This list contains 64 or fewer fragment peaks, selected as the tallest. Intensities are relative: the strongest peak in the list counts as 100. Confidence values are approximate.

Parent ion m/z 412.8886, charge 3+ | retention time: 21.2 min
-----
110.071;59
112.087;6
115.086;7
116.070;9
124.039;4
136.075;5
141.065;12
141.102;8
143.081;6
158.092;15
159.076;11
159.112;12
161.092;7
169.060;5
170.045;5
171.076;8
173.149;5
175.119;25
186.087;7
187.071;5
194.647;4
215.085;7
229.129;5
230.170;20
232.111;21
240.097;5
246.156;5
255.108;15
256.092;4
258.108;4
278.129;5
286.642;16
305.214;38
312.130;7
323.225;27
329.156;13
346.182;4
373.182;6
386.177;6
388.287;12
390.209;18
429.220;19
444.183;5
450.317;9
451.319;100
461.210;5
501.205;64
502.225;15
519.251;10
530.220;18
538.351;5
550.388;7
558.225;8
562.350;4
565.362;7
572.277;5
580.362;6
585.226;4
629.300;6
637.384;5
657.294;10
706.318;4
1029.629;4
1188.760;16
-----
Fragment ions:
112.087 → immonium R-17
305.214 → intact tag
312.130 → b(3)-17
329.156 → b(3)
386.177 → b(4)
444.183 → internal-DRGD
451.319 → y(1)
501.205 → b(5)
562.350 → y(2)-18
580.362 → y(2)
629.300 → a(7)
637.384 → y(3)
657.294 → b(7)
Best hit: GDRGDVGEK[+304.2071]
Probability: 99%
Formula: C44[13C]7H86N14[15N]2O19; Monoisotopic mass: 1235.6431 Da; Precursor error: +0.7 ppm; Explained intensity: 34%; Backbone bonds with an ion: 6 of 8; Protein: Collagen alpha-1(II) chain (Col2a1, P28481); Organism: Mus musculus; Precursor neutral mass: 1235.644 Da

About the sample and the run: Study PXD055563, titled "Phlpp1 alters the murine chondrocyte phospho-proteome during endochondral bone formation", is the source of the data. The sample is from Mus musculus. Enzyme: trypsin. MS/MS acquired on Orbitrap Fusion Lumos.